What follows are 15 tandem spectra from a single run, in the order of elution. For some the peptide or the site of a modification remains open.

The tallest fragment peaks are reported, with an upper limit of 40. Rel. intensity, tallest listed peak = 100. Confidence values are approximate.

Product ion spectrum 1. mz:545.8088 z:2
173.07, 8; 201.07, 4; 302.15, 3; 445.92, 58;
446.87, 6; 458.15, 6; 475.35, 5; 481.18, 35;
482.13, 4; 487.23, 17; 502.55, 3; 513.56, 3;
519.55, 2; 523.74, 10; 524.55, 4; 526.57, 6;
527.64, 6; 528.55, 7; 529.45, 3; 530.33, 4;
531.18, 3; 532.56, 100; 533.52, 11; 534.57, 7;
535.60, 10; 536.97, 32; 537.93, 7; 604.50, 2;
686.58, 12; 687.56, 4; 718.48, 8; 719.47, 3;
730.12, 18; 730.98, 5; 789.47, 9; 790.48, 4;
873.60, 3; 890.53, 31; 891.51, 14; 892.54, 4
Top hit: SITANESLKK
Match probability: 0.99
Cleavage: one end was not made by the enzyme
Fragment matches: 173.07 is a2; 201.07 is b2; 302.15 is b3; 445.92 is y8^2; 475.35 is y4; 487.23 is b5; 536.97 is precursor-H2O^2; 604.50 is y5; 718.48 is y6; 719.47 is y6 13C; 789.47 is y7; 790.48 is y7 13C; 890.53 is y8; 891.51 is y8 13C

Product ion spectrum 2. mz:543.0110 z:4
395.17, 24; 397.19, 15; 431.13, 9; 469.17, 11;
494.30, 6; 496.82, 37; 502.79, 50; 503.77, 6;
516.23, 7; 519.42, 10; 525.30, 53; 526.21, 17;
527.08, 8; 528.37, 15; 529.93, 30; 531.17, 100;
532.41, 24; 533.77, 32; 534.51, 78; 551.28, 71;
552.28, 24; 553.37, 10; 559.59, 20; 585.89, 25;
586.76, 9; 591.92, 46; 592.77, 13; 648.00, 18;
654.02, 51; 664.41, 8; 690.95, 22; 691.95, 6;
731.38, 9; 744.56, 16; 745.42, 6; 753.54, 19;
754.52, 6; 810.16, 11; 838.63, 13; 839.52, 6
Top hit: PIADEHTHHHDNTLGVYGR
Match probability: 0.99
Fragment matches: 395.17 is y3; 397.19 is b4; 469.17 is b12^3 or y12^3; 494.30 is y4; 502.79 is b13^3; 551.28 is y5; 552.28 is y5 13C; 591.92 is y15^3; 654.02 is y17^3; 664.41 is y6; 753.54 is b13^2; 810.16 is b14^2; 838.63 is b15^2

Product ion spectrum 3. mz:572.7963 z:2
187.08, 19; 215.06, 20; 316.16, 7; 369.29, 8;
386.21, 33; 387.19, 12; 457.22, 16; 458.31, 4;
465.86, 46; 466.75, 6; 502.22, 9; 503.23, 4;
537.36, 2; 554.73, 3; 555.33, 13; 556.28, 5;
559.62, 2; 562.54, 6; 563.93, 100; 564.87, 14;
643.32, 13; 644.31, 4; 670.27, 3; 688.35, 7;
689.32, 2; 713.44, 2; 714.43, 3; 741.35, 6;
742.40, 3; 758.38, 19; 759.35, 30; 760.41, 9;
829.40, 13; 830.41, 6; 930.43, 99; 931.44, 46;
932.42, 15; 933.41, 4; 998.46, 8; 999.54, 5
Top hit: TITADADAPAAK
Match probability: 0.99
Cleavage: one end was not made by the enzyme
Fragment matches: 187.08 is a2; 215.06 is b2; 316.16 is b3; 386.21 is y4; 387.19 is b4; 457.22 is y5; 458.31 is y5 13C; 465.86 is y10^2; 502.22 is b5; 503.23 is b5 13C; 555.33 is b6-H2O or y6-NH3; 563.93 is precursor-H2O^2; 643.32 is y7; 644.31 is y7 13C; 670.27 is b7-H2O; 688.35 is b7; 689.32 is b7 13C; 758.38 is y8; 759.35 is b8; 760.41 is b8 13C; 829.40 is y9; 830.41 is y9 13C; 930.43 is y10; 931.44 is y10 13C; 998.46 is b11; 999.54 is b11 13C

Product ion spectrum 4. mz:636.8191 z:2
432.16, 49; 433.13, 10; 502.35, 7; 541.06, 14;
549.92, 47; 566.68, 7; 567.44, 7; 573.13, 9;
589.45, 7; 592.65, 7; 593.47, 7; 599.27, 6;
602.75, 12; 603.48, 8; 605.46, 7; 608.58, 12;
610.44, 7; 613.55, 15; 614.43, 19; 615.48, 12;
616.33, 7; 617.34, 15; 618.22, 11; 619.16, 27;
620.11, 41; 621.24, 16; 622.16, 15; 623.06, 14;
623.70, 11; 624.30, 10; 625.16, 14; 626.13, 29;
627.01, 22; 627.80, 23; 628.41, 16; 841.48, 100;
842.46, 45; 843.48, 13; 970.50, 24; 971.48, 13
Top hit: SSQEPIENGLAK
Match probability: 0.60
Fragment matches: 432.16 is b4; 433.13 is b4 13C; 502.35 is y5; 549.92 is y10^2; 627.80 is precursor-H2O^2; 841.48 is y8; 842.46 is y8 13C; 970.50 is y9; 971.48 is y9 13C

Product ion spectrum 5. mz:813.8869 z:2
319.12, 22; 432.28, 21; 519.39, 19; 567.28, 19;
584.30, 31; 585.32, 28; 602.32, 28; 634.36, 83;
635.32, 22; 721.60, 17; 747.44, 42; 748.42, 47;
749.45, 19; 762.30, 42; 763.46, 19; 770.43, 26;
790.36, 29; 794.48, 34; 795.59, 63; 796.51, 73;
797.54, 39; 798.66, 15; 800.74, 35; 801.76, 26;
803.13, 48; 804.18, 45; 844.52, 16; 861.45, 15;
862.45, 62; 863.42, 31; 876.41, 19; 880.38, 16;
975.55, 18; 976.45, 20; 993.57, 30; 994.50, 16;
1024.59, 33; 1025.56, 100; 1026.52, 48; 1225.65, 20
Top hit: ANSETVYDLN[+0.9840]SIGSR
Match probability: 0.98
Fragment matches: 319.12 is y3; 432.28 is y4; 519.39 is y5; 584.30 is b6-H2O; 602.32 is b6; 634.36 is y6; 635.32 is y6 13C; 721.60 is y13^2; 747.44 is y7; 844.52 is y8-H2O; 862.45 is y8; 863.42 is y8 13C; 880.38 is b8; 975.55 is b9-H2O; 976.45 is b9-NH3; 993.57 is b9; 994.50 is b9 13C; 1025.56 is y9; 1026.52 is y9 13C; 1225.65 is y11

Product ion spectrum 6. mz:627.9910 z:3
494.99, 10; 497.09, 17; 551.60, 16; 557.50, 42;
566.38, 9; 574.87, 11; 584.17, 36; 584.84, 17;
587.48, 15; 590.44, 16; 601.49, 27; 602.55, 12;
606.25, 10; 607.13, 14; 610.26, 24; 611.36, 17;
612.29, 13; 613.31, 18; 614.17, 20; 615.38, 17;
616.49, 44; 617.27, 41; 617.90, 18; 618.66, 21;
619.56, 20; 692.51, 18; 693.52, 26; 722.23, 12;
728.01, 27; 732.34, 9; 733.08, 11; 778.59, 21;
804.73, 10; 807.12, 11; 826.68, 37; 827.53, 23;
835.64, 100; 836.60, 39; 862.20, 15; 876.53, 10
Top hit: IVNTAEHELGHALGLGHN
Match probability: 0.99
Cleavage: one end was not made by the enzyme
Fragment matches: 494.99 is y10^2; 497.09 is y5; 557.50 is y16^3; 584.17 is b17^3; 601.49 is b11^2; 610.26 is y6; 692.51 is y13^2; 693.52 is b13^2; 728.01 is y14^2; 778.59 is y15^2 or b15^2; 807.12 is b16^2; 835.64 is y16^2

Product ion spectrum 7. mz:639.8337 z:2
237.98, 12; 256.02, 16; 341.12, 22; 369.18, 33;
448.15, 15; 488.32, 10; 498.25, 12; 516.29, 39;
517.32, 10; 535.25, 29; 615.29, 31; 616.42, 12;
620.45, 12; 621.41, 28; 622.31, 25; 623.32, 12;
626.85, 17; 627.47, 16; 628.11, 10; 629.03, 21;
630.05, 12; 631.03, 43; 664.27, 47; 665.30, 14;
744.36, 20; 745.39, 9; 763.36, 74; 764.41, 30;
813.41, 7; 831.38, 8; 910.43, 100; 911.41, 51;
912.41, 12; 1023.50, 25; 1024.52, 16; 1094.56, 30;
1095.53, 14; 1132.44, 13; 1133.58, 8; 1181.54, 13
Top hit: PSALFVESSVDK
Match probability: 0.99
Fragment matches: 237.98 is b3-H2O; 256.02 is b3; 341.12 is a4; 369.18 is b4; 448.15 is y4; 488.32 is a5; 498.25 is b5-H2O; 516.29 is b5; 517.32 is b5 13C; 535.25 is y5; 615.29 is b6; 616.42 is b6 13C; 631.03 is precursor-H2O^2; 664.27 is y6; 665.30 is y6 13C; 744.36 is b7; 745.39 is b7 13C; 763.36 is y7; 764.41 is y7 13C; 813.41 is b8-H2O; 831.38 is b8; 910.43 is y8; 911.41 is y8 13C; 1023.50 is y9; 1024.52 is y9 13C; 1094.56 is y10; 1095.53 is y10 13C; 1132.44 is b11; 1133.58 is b11 13C; 1181.54 is y11

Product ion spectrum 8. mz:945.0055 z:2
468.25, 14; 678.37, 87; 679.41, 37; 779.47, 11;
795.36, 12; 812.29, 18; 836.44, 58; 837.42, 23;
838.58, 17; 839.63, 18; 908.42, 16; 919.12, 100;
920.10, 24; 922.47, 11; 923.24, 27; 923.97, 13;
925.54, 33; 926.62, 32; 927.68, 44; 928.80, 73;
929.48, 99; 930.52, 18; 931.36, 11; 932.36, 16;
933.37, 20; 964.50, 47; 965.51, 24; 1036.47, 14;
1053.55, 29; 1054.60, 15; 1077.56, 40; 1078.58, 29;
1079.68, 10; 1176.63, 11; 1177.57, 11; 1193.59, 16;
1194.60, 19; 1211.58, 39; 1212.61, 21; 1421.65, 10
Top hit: VLVDNGDVIQGTPLGTYK
Match probability: 0.90
Cleavage: one end was not made by the enzyme
Fragment matches: 468.25 is y4; 678.37 is y6; 679.41 is y6 13C; 779.47 is y7; 795.36 is b8-NH3; 812.29 is b8; 836.44 is y8; 837.42 is y8 13C; 908.42 is b9-NH3; 925.54 is b9; 964.50 is y9; 965.51 is y9 13C; 1036.47 is b10-NH3; 1053.55 is b10; 1054.60 is b10 13C; 1077.56 is y10; 1078.58 is y10 13C; 1176.63 is y11; 1193.59 is b12-H2O; 1194.60 is b12-NH3; 1211.58 is b12; 1212.61 is b12 13C; 1421.65 is b14

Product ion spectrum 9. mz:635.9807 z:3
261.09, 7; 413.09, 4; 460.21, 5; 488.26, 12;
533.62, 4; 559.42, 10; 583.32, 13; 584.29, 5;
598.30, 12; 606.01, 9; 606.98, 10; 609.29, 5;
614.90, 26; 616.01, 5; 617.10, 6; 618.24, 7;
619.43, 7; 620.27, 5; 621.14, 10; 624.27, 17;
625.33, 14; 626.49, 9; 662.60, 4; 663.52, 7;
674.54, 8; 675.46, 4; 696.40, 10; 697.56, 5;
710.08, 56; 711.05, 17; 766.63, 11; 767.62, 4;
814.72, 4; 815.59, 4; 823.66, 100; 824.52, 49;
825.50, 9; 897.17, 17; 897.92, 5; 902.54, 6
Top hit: IM[+15.9949]NIADDASIQLYSSVK, carrying a sodium ion in place of a proton (+21.982 Da) at an undetermined site
Match probability: 0.90
Fragment matches: 261.09 is b2; 488.26 is b4; 559.42 is b5; 583.32 is y5; 584.29 is y5 13C; 606.01 is y11^2 or b11^2; 674.54 is y12^2; 696.40 is y6; 697.56 is y6 13C; 710.08 is y13^2; 766.63 is y14^2; 823.66 is y15^2; 897.17 is y16^2

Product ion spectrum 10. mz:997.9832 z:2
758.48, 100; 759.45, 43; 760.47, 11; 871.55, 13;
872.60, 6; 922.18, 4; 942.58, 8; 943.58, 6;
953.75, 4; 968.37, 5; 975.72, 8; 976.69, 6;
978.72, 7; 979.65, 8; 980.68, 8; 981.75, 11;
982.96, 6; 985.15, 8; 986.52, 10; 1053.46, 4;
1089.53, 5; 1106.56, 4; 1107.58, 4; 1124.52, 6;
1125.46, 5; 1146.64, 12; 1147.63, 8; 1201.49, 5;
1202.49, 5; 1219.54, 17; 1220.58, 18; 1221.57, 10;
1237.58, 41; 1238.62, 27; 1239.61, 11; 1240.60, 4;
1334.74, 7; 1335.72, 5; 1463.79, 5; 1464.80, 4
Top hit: SSGNSVEGMGFAIPSNDVVK
Match probability: 0.90
Cleavage: one end was not made by the enzyme
Fragment matches: 758.48 is y7; 759.45 is y7 13C; 871.55 is y8; 872.60 is y8 13C; 942.58 is y9; 943.58 is y9 13C; 1053.46 is b11; 1106.56 is b12-H2O; 1124.52 is b12; 1125.46 is b12 13C; 1146.64 is y11; 1147.63 is y11 13C; 1219.54 is b13-H2O; 1220.58 is b13-NH3; 1221.57 is b13-NH3 13C; 1237.58 is b13; 1238.62 is b13 13C; 1463.79 is y14; 1464.80 is y14 13C

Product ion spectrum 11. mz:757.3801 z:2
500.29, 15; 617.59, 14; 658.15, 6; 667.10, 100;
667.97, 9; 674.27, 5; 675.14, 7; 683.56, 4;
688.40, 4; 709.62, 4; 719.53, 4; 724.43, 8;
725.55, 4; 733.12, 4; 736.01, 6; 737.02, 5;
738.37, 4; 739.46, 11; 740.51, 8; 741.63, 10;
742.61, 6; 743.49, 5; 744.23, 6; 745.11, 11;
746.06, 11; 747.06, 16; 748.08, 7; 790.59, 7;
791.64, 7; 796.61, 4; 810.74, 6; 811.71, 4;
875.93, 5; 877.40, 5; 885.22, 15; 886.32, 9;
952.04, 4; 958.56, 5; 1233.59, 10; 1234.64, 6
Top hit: TIAAAQYASGADIVY
Match probability: 0.85
Cleavage: one end was not made by the enzyme
Fragment matches: 719.53 is b7; 724.43 is y7; 725.55 is y7 13C; 790.59 is b8; 877.40 is b9; 958.56 is y9; 1233.59 is b13; 1234.64 is b13 13C

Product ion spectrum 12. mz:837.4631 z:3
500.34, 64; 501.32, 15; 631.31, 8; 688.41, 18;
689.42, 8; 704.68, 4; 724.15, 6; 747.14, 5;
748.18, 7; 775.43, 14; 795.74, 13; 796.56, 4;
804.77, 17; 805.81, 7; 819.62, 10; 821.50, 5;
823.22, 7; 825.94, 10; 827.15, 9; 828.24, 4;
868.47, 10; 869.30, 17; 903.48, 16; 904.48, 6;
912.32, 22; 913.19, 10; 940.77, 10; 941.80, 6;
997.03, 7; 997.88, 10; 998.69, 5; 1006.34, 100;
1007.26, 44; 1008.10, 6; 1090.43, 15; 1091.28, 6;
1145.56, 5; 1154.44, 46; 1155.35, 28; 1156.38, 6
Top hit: LKIPSNVTN[+0.9840]GIVVASIQSGMPAQGK
Match probability: 0.70
Other possibilities: LKIPSN[+0.9840]VTNGIVVASIQSGMPAQGK [0.15]
These differ only in where the modification sits.
Fragment matches for the first candidate: 500.34 is y5; 501.32 is y5 13C; 631.31 is y6; 688.41 is y7; 689.42 is y7 13C; 704.68 is b14^2; 748.18 is b15^2; 775.43 is y8; 795.74 is b16-H2O^2; 804.77 is b16^2; 868.47 is b17^2; 903.48 is y9; 904.48 is y9 13C; 912.32 is b18^2; 940.77 is b19^2; 1006.34 is b20^2; 1090.43 is b22^2; 1154.44 is b23^2

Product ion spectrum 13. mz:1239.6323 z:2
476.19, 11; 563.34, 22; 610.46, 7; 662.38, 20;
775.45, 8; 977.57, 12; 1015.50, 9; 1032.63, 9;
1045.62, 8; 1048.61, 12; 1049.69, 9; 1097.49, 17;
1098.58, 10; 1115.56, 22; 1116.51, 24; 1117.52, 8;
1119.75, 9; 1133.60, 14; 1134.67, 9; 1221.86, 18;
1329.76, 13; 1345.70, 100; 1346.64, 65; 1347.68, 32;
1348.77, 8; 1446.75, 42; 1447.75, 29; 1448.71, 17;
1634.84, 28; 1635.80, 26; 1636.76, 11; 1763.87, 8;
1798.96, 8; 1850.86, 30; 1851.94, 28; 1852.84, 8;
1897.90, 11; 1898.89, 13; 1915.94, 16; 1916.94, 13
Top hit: VSLNTISEGMTPEAATTIVSPMKT
Match probability: 0.99
Cleavage: one end was not made by the enzyme
Fragment matches: 476.19 is y4; 563.34 is y5; 610.46 is b6-H2O; 662.38 is y6; 775.45 is y7; 977.57 is y9; 1015.50 is b10-NH3; 1032.63 is b10; 1048.61 is y10; 1049.69 is y10 13C; 1115.56 is b11-H2O; 1116.51 is b11-NH3; 1117.52 is b11-NH3 13C; 1119.75 is y11; 1133.60 is b11; 1134.67 is b11 13C; 1345.70 is y13; 1346.64 is y13 13C; 1446.75 is y14; 1447.75 is y14 13C; 1634.84 is y16; 1635.80 is y16 13C; 1763.87 is y17; 1798.96 is b18-H2O; 1850.86 is y18; 1851.94 is y18 13C; 1897.90 is b19-H2O; 1898.89 is b19-H2O 13C; 1915.94 is b19; 1916.94 is b19 13C

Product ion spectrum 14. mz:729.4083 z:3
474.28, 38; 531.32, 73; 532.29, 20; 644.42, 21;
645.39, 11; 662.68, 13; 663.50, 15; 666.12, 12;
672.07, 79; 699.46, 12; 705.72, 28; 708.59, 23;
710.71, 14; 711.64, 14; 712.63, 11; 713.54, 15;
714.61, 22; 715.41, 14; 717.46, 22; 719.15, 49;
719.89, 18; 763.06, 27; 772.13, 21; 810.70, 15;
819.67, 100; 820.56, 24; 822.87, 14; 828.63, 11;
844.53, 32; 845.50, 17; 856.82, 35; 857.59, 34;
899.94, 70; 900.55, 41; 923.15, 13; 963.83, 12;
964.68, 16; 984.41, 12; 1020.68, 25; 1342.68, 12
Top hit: ELVSLNSISNADVISIGDVLK
Match probability: 0.90
Cleavage: one end was not made by the enzyme
Fragment matches: 474.28 is y4; 531.32 is y5; 532.29 is y5 13C; 644.42 is y6; 645.39 is y6 13C; 666.12 is y13^2; 672.07 is b13^2; 713.54 is y14-H2O^2 or y7-H2O; 763.06 is b15-H2O^2; 772.13 is b15^2; 819.67 is b16-H2O^2; 822.87 is y16^2; 828.63 is b16^2; 844.53 is y8; 845.50 is y8 13C; 856.82 is b17^2; 923.15 is y18^2; 1342.68 is b13

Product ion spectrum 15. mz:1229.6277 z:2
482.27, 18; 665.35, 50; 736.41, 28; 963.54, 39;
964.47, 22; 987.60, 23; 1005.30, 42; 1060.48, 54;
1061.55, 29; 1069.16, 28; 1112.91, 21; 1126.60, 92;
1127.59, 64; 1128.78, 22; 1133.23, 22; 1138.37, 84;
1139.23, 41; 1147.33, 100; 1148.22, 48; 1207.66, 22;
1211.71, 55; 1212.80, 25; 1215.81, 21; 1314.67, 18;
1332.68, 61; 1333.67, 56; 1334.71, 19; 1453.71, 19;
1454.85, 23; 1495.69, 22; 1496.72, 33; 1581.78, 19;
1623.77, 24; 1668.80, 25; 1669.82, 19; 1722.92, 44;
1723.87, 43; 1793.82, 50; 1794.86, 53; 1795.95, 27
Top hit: TIAAAQYASGADIVYQVAGGTGAGVF
Match probability: 0.90
Cleavage: one end was not made by the enzyme
Fragment matches: 665.35 is y8; 736.41 is y9; 963.54 is y11; 964.47 is y11 13C; 987.60 is b11-H2O; 1126.60 is y12; 1127.59 is y12 13C; 1207.66 is y13-H2O; 1314.67 is b14-H2O; 1332.68 is b14; 1333.67 is b14 13C; 1453.71 is y15; 1495.69 is b15; 1581.78 is y17; 1623.77 is b16; 1668.80 is y18; 1669.82 is y18 13C; 1722.92 is b17; 1723.87 is b17 13C; 1793.82 is b18; 1794.86 is b18 13C

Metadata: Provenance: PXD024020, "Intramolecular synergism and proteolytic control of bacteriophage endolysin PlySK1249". Organisms in this study: Streptococcus agalactiae FSL S3-026 and Streptococcus dysgalactiae subsp. equisimilis SK1249. The study examines how the multidomain architecture of the Streptococcus dysgalactiae phage endolysin PlySK1249 (amidase, LysM binding and CHAP endopeptidase domains) contributes to lysis and how host cell wall proteases cleave it. LC-MS/MS was used for three purposes: peptidoglycan digests from the full enzyme and truncated constructs, gel bands of proteolysed endolysin, and size-exclusion fractions of a cell wall protein extract, to identify the proteases. Protease used: trypsin. Fragments were measured at unit resolution, so match them within 0.5 m/z.